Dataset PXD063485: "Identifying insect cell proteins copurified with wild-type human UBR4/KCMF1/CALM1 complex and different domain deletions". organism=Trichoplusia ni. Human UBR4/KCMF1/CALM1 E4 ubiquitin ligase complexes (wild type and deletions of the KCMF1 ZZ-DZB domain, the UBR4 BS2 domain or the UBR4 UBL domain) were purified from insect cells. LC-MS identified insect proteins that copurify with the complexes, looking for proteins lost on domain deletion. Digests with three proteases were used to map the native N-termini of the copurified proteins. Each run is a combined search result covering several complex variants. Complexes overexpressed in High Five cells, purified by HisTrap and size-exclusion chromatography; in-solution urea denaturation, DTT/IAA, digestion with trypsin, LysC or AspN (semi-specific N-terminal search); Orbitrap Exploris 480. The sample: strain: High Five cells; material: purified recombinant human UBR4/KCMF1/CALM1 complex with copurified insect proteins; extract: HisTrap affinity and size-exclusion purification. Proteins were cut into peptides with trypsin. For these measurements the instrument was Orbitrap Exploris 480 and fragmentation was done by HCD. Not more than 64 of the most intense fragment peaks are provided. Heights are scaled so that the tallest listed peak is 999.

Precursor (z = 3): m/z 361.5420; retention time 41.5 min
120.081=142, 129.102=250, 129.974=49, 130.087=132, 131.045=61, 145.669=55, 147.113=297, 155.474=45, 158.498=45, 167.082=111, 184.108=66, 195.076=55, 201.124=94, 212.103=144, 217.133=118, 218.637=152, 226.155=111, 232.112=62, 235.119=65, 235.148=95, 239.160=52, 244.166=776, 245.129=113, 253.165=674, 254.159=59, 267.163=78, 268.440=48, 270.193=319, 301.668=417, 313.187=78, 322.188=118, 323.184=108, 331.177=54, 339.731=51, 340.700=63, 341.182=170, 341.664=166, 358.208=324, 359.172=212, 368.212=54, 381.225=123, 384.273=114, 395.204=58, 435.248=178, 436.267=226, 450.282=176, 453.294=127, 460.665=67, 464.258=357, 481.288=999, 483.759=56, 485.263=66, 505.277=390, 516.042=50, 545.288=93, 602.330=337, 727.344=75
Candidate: LRPNPFNPK
ID confidence: 99%
Elemental formula: C50H79N15O12
Precursor mass error: +0.8 ppm
Matched intensity: 69%
Bond coverage: 7 of 8
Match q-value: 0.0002
Species: Trichoplusia ni
Precursor neutral mass: 1081.604 Da
Annotated peaks: 120.081 [immonium F]; 129.102 [y_1-H2O]; 130.087 [y_1-NH3]; 147.113 [y_1]; 184.108 [internal PN-CO]; 212.103 [internal PN]; 217.133 [internal PF-CO]; 226.155 [y_2-H2O]; 244.166 [y_2]; 245.129 [internal PF]; 253.165 [b_2-NH3]; 254.159 [internal RP]; 270.193 [b_2]; 301.668 [y_5 2+]; 341.182 [y_3-NH3]; 358.208 [y_3]; 359.172 [internal NPF]; 453.294 [a_4]; 464.258 [b_4-NH3]; 481.288 [b_4]; 485.263 [y_8 2+]; 505.277 [y_4]; 602.330 [y_5]